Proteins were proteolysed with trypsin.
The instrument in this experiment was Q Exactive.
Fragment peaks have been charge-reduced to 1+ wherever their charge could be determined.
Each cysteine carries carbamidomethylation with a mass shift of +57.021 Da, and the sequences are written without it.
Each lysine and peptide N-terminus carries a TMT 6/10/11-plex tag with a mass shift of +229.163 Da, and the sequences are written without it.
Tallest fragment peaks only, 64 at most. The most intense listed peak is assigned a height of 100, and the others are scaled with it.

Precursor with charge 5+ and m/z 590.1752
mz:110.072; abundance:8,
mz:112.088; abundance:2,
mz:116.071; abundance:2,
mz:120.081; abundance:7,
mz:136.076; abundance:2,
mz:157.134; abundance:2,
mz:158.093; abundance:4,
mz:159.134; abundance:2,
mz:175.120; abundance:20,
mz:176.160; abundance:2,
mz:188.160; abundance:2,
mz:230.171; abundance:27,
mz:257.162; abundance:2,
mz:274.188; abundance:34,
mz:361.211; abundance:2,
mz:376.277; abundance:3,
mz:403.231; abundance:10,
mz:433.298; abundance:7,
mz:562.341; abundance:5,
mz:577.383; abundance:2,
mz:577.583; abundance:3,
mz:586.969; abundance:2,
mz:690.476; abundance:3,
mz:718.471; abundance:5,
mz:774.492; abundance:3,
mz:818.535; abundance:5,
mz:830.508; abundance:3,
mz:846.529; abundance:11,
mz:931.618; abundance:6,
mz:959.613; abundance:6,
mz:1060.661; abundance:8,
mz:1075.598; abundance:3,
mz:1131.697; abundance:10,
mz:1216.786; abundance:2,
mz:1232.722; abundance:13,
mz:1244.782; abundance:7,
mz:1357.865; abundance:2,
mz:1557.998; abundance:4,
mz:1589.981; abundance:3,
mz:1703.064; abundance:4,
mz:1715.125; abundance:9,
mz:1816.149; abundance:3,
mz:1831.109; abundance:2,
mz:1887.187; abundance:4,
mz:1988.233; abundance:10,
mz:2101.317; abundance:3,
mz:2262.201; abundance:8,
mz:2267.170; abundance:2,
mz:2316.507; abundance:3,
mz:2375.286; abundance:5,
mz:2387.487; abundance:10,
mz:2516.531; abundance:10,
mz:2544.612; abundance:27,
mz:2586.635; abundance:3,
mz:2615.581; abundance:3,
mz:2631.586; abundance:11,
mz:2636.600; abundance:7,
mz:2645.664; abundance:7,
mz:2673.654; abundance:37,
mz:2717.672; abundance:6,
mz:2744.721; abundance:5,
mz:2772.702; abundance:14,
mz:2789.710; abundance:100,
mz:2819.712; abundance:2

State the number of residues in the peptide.
Residue count: 17.

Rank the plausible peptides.
- MKQITAIIKPFKLDEVR, 99%

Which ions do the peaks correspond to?
112.09 -> imm R-NH3, 120.08 -> imm F, 158.09 -> y_1-NH3, 175.12 -> y_1, 230.17 -> tag ion, 257.16 -> y_2-NH3, 274.19 -> y_2, 361.21 -> b_1, 403.23 -> y_3, 690.48 -> a_2, 718.47 -> b_2, 818.54 -> a_3, 846.53 -> b_3, 931.62 -> a_4, 959.61 -> b_4, 1060.66 -> b_5, 1131.70 -> b_6, 1216.79 -> a_7, 1232.72 -> y_8, 1244.78 -> b_7, 1357.87 -> b_8, 1589.98 -> y_9, 1703.06 -> y_10, 1715.13 -> b_9, 1816.15 -> y_11, 1887.19 -> y_12, 1988.23 -> y_13, 2101.32 -> y_14, 2316.51 -> b_12, 2544.61 -> b_14, 2586.64 -> y_16, 2645.66 -> a_15, 2673.65 -> b_15

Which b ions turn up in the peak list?
b1, b2, b3, b4, b5, b6, b7, b8, b9, b12, b14 and b15.

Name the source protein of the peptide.
Nitrogen regulatory protein PII (glnK, Q0KDM3), residues 1 to 17.

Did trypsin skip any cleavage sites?
The enzyme failed to cut after K2 and K12, giving a count of 2.